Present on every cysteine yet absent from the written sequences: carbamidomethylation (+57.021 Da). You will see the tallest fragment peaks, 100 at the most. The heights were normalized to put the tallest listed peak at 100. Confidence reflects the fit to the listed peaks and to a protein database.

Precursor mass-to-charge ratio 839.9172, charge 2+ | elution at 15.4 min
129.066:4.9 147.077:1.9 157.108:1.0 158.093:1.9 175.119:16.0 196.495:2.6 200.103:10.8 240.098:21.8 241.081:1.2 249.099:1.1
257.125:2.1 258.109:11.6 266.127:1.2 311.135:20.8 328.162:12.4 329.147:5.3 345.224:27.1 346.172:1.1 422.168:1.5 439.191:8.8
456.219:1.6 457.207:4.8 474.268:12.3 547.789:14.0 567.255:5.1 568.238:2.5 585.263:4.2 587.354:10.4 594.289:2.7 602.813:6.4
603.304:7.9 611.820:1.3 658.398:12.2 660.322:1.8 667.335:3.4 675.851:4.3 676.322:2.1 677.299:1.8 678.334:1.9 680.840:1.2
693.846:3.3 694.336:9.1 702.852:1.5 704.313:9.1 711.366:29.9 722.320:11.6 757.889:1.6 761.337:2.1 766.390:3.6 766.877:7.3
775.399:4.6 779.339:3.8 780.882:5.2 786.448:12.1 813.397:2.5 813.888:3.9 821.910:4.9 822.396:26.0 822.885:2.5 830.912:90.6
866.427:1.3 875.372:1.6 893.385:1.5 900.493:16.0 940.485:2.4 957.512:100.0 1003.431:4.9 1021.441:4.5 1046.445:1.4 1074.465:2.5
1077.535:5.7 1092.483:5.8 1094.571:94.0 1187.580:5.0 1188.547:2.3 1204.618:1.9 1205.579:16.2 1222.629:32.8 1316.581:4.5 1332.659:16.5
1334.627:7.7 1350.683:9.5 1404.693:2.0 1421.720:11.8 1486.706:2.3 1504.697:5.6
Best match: EQAQQHGNQALEGLR - 99%
Molecular formula: C68H111N25O25 | Calculated monoisotopic mass: 1677.8183 Da | Error: +0.9 ppm | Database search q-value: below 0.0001 | Protein match: DNA ligase (SMACR_00082, A0A8S8ZKB7) | Protein's organism: Sordaria macrospora | Neutral mass: 1677.820 Da | Order taken from the database: G13-L14
Interpreted peaks: 175.119 [y1], 345.224 [y3], 474.268 [y4], 587.354 [y5], 658.398 [y6], 786.448 [y7], 900.493 [y8], 957.512 [y9], 1094.571 [y10], 547.789 [y10++], 1222.629 [y11], 611.820 [y11++], 1350.683 [y12], 675.851 [y12++], 1421.720 [y13], 711.366 [y13++], 775.399 [y14++], 258.109 [b2], 329.147 [b3], 457.207 [b4], 585.263 [b5], 722.320 [b6], 779.339 [b7], 893.385 [b8], 1021.441 [b9], 1092.483 [b10], 1205.579 [b11], 1334.627 [b12], 1504.697 [b14], 157.108 [y1-H2O], 158.093 [y1-NH3], 940.485 [y9-NH3], 1077.535 [y10-NH3], 1204.618 [y11-H2O], 602.813 [y11-H2O++], 603.304 [y11-NH3++], 1332.659 [y12-H2O], 667.335 [y12-NH3++], 1404.693 [y13-NH3], 702.852 [y13-NH3++], 766.390 [y14-H2O++], 766.877 [y14-NH3++], 240.098 [b2-H2O], 241.081 [b2-NH3], 311.135 [b3-H2O], 439.191 [b4-H2O], 567.255 [b5-H2O], 568.238 [b5-NH3], 704.313 [b6-H2O], 761.337 [b7-H2O], 875.372 [b8-H2O], 1003.431 [b9-H2O], 1074.465 [b10-H2O], 1188.547 [b11-NH3], 594.289 [b11-H2O++], 1316.581 [b12-H2O], 1486.706 [b14-H2O], 830.912 [precursor-H2O++], 200.103 [QA internal], 257.125 [QQ internal], 266.127 [QH internal], 328.162 [QAQ internal], 456.219 [QAQQ internal]

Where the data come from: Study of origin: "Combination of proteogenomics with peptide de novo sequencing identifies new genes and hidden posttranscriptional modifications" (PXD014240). Organism of origin: Sordaria macrospora. The sample: strain: R19027 (wild type); genotype: wild type; genome: PRJNA391581; material: mycelium; time: 7 days; medium: BMM liquid medium; method: trypsin digestion, pH 8. The enzyme used for digestion was trypsin.